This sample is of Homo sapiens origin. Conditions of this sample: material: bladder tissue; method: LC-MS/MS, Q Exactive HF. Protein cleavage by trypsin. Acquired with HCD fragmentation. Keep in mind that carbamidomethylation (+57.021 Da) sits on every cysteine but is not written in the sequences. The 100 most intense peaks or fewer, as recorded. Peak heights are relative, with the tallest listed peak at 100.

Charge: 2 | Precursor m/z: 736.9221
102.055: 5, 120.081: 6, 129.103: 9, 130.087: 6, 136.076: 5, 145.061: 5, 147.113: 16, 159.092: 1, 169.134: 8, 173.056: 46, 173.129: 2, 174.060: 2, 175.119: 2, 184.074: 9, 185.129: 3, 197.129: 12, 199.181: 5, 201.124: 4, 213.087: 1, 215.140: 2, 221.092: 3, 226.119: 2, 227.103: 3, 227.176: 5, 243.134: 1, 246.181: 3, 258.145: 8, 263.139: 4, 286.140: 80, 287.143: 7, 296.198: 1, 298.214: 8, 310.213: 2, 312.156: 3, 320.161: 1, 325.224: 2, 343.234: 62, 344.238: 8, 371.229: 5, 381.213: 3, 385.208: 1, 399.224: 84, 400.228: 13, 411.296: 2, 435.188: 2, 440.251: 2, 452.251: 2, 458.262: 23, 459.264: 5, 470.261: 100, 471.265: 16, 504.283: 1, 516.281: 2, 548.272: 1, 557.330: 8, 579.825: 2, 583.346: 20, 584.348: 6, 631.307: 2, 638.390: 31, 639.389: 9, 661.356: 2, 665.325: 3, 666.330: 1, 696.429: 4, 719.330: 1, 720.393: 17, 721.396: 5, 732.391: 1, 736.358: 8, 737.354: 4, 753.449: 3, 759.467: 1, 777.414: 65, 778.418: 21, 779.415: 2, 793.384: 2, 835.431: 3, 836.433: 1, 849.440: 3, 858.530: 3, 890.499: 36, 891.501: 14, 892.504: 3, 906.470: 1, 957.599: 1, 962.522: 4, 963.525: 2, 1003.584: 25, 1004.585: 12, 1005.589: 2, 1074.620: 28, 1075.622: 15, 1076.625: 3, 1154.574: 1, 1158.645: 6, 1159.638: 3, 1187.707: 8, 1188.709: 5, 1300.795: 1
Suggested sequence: [Carbamyl]-EILALIGYVDPVK 0.99
Elemental formula: C69H113N15O20; Calculated mass: 1471.8286 Da; Error: +0.7 ppm; Intensity explained: 86%; From protein: Calcium-independent phospholipase A2-gamma (PNPLA8, Q9NP80); Residues: 426-438
Fragment assignments: 102.055: Imm-E, 129.103: y1-H2O, 130.087: y1-NH3, 136.076: Imm-Y, 145.061: a1, 147.113: y1, 169.134: int(PV-CO), 173.056: b1, 174.060: b1 isotope, 185.129: int(LA), 197.129: int(PV), 199.181: int(IL-CO), 213.087: int(DP), 221.092: int(GY), 227.176: int(IL), 246.181: y2, 258.145: a2, 263.139: int(YV), 286.140: b2, 287.143: b2 isotope, 298.214: int(ILA), 312.156: int(VDP), 320.161: int(GYV), 325.224: y3-H2O, 343.234: y3, 344.238: y3 isotope, 371.229: a3, 381.213: b3-H2O, 399.224: b3, 400.228: b3 isotope, 411.296: int(ILAL), 435.188: int(GYVD), 440.251: y4-H2O, 452.251: b4-H2O, 458.262: y4, 459.264: y4 isotope, 470.261: b4, 471.265: b4 isotope, 557.330: y5, 583.346: b5, 584.348: b5 isotope, 696.429: b6, 720.393: y6, 721.396: y6 isotope, 753.449: b7, 777.414: y7, 778.418: y7 isotope, 779.415: y7 2nd isotope, 890.499: y8, 891.501: y8 isotope, 892.504: y8 2nd isotope, 1003.584: y9, 1004.585: y9 isotope, 1005.589: y9 2nd isotope, 1074.620: y10, 1075.622: y10 isotope, 1076.625: y10 2nd isotope, 1187.707: y11, 1188.709: y11 isotope, 1300.795: y12